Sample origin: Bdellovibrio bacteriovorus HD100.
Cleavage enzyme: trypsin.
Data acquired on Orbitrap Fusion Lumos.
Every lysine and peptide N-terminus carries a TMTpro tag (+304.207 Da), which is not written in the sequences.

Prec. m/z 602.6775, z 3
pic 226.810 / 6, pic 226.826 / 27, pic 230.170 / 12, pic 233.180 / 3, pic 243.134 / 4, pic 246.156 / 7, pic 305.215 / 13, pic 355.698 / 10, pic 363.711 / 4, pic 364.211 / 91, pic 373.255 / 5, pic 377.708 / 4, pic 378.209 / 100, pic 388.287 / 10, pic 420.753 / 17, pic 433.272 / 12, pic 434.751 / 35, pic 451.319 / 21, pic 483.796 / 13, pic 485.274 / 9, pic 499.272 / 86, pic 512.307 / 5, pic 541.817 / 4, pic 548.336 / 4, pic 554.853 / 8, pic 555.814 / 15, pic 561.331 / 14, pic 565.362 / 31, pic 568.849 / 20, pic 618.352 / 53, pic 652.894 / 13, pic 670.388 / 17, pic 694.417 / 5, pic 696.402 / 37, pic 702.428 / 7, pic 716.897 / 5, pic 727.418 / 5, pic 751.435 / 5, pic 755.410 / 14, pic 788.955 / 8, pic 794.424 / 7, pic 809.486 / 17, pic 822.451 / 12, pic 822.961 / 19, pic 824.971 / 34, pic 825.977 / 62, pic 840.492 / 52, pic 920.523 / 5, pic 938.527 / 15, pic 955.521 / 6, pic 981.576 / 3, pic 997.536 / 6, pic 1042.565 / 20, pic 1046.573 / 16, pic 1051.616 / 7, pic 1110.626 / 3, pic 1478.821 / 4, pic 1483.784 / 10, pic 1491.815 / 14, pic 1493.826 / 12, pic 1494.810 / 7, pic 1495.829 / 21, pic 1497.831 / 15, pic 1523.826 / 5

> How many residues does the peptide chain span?
It contains 10 residues.

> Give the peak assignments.
y1 (451.319) | y2 (565.362) | y3 (696.402) | y4 (809.486) | y5 (938.527) | y6 (1051.616) | b1 (433.272) | b2 (561.331) | b3 (618.352) | b4 (755.410) | b4^2 (378.209) | b5^2 (434.751) | b6 (997.536) | b6^2 (499.272) | b7 (1110.626) | b7^2 (555.814) | y2-NH3 (548.336) | y5-H2O (920.523) | a4 (727.418) | LE internal (243.134) | intact tag (305.215)

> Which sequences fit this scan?
QQGHLEIMNK
Match confidence: very strong

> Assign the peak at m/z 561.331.
The identity of the m/z 561.331 peak is b2: the first 2 residues (QQ), charge 1+.